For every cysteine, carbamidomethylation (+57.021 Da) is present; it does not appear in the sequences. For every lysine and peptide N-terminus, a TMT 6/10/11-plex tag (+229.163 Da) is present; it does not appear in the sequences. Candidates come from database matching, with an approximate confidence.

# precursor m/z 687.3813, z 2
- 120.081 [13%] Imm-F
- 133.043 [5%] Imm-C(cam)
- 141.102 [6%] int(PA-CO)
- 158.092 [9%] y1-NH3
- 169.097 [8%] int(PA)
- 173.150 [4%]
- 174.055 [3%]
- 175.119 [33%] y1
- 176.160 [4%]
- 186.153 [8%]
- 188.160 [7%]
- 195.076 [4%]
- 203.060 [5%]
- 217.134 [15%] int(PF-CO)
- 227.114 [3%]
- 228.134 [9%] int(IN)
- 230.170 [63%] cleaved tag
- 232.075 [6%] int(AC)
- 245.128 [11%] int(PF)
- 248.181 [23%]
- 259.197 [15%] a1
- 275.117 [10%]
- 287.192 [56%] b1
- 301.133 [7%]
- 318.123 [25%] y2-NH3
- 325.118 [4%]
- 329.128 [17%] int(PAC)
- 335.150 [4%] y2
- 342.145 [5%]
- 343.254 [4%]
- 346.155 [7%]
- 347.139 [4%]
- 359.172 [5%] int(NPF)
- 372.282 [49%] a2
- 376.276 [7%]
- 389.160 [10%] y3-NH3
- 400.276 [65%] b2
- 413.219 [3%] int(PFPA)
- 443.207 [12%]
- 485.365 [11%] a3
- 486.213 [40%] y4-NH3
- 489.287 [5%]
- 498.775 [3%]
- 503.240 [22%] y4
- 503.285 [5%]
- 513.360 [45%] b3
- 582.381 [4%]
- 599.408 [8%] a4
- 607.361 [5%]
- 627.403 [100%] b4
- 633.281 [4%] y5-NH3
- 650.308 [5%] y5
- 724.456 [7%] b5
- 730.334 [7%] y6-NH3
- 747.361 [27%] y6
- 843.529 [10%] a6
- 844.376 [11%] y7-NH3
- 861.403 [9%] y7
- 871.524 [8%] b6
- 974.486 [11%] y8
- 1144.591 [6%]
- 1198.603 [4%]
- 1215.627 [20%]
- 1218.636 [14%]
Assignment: GIINPFPACR
Est. probability: 0.99
Monoisotopic mass: 1372.7488 Da | Bonds covered: 8 of 9 | Protein match: Kinesin-like protein KIF21A (Kif21a, D3ZCG2) | Measured neutral mass: 1372.748 Da | Order taken from the database: P7-A8

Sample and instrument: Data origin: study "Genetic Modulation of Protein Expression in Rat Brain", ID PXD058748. In terms of species, the sample is from Rattus norvegicus. The sample: material: whole brain. Proteins were cut into peptides with trypsin. Fragmentation was carried out by HCD, with Orbitrap Fusion as the instrument.